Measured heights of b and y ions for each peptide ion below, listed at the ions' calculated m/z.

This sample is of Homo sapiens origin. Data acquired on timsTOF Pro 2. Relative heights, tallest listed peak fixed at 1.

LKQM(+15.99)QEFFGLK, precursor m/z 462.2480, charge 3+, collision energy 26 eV
242.186 0.497 (b2+)
260.197 0.568 (y2+)
317.218 0.207 (y3+)
370.245 0.432 (b3+)
464.287 0.911 (y4+)
517.280 0.183 (b4+)
611.355 0.615 (y5+)
636.326 0.574 (y10++)
645.339 0.461 (b5+)
740.398 1.000 (y6+)
868.456 0.568 (y7+)
921.450 0.278 (b7+)
1015.492 0.124 (y8+)
1125.540 0.213 (b9+)

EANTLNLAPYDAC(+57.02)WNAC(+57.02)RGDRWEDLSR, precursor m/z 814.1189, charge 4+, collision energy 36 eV
315.130 0.542 (b3+)
375.235 0.521 (y3+)
416.178 0.573 (b4+)
481.246 0.688 (y7++)
490.262 0.708 (y4+)
529.262 0.594 (b5+)
643.305 0.885 (b6+)
756.389 0.854 (b7+)
805.384 0.698 (y6+)
827.426 0.229 (b8+)
961.485 0.583 (y7+)
990.931 0.490 (y15++)
1026.450 1.000 (y16++)
1214.021 0.583 (y19++)
1249.540 0.615 (y20++)
1363.103 0.448 (y22++)

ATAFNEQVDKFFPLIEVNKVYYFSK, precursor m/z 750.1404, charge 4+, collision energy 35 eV
234.145 0.755 (y2+)
381.213 0.623 (y3+)
391.198 0.112 (b4+)
467.755 0.490 (y7++)
505.241 0.592 (b5+)
544.277 0.949 (y4+)
574.311 0.959 (y9++)
634.283 1.000 (b6+)
638.832 0.633 (y10++)
695.374 0.551 (y11++)
707.340 0.531 (y5+)
751.916 0.612 (y12++)
762.342 0.347 (b7+)
800.443 0.653 (y13++)
806.408 0.929 (y6+)
861.410 0.755 (b8+)
873.977 0.479 (y14++)
934.503 0.510 (y7+)
947.511 0.755 (y15++)
975.504 0.602 (b17++)
1048.546 0.469 (y8+)
1069.072 0.837 (y17++)
1147.615 0.602 (y9+)
1276.657 0.673 (y10+)
1389.741 0.459 (y11+)
1398.669 0.745 (b12+)
1599.878 0.469 (y13+)

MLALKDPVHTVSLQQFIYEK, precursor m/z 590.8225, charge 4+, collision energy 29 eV
316.169 0.547 (b3+)
439.219 0.664 (y3+)
552.303 0.359 (y4+)
553.805 0.664 (b10++)
557.348 0.367 (b5+)
603.339 0.789 (b11++)
646.855 0.711 (b12++)
672.375 0.461 (b6+)
699.371 1.000 (y5+)
767.427 0.469 (b14++)
827.430 0.375 (y6+)
904.990 0.734 (b16++)
1106.603 0.367 (b10+)

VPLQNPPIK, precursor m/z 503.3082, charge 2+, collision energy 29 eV
260.197 0.206 (y2+)
310.213 0.263 (b3+)
357.250 0.071 (y3+)
438.271 0.281 (b4+)
454.302 0.683 (y4+)
552.314 0.228 (b5+)
568.345 0.327 (y5+)
649.367 0.139 (b6+)
696.404 1.000 (y6+)
809.488 0.459 (y7+)
906.541 0.224 (y8+)

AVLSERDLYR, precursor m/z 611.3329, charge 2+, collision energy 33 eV
284.197 0.282 (b3+)
338.182 0.255 (y2+)
371.229 0.266 (b4+)
451.266 1.000 (y3+)
566.293 0.174 (y4+)
656.373 0.266 (b6+)
722.394 0.208 (y5+)
771.400 0.471 (b7+)
884.484 0.077 (b8+)
1047.547 0.266 (b9+)